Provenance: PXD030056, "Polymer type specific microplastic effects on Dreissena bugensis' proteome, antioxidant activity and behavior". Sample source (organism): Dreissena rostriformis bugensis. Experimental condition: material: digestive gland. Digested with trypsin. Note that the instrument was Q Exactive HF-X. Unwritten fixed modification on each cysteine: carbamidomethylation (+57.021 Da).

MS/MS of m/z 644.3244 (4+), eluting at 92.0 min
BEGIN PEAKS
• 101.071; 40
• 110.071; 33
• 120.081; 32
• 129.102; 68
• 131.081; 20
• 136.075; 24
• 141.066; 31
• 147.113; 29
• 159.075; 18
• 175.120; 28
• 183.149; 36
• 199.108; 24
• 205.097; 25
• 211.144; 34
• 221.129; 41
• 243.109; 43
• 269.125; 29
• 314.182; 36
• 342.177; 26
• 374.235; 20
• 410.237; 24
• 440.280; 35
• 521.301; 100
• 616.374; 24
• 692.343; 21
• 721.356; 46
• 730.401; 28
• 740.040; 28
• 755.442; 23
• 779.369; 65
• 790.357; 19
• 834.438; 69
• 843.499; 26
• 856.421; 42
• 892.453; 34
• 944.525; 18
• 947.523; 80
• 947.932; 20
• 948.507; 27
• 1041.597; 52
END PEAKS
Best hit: GTQAPLLADKYQVCHLSTGDMLR
Est. probability: 90%
Error: -1.8 ppm
Backbone bonds with an ion: 6 of 22
Order not shown by the fragments: G1-T2, Q3-K10, Y11-H15, T18-L22
Interpreted peaks:
BEGIN PEAKS
• 101.071; 40 immonium Q
• 110.071; 33 immonium H
• 120.081; 32 unknown
• 129.102; 68 unknown
• 131.081; 20 a2
• 136.075; 24 immonium Y
• 141.066; 31 b2-H2O
• 147.113; 29 unknown
• 159.075; 18 b2
• 175.120; 28 y1
• 183.149; 36 unknown
• 199.108; 24 unknown
• 205.097; 25 unknown
• 211.144; 34 unknown
• 221.129; 41 unknown
• 243.109; 43 unknown
• 269.125; 29 b3-H2O
• 314.182; 36 unknown
• 342.177; 26 unknown
• 374.235; 20 unknown
• 410.237; 24 internal QAPL
• 440.280; 35 unknown
• 521.301; 100 unknown
• 616.374; 24 unknown
• 692.343; 21 y6
• 721.356; 46 unknown
• 730.401; 28 unknown
• 740.040; 28 unknown
• 755.442; 23 unknown
• 779.369; 65 y7
• 790.357; 19 y13++
• 834.438; 69 unknown
• 843.499; 26 unknown
• 856.421; 42 unknown
• 892.453; 34 y8
• 944.525; 18 unknown
• 947.523; 80 unknown
• 947.932; 20 unknown
• 948.507; 27 unknown
• 1041.597; 52 unknown
END PEAKS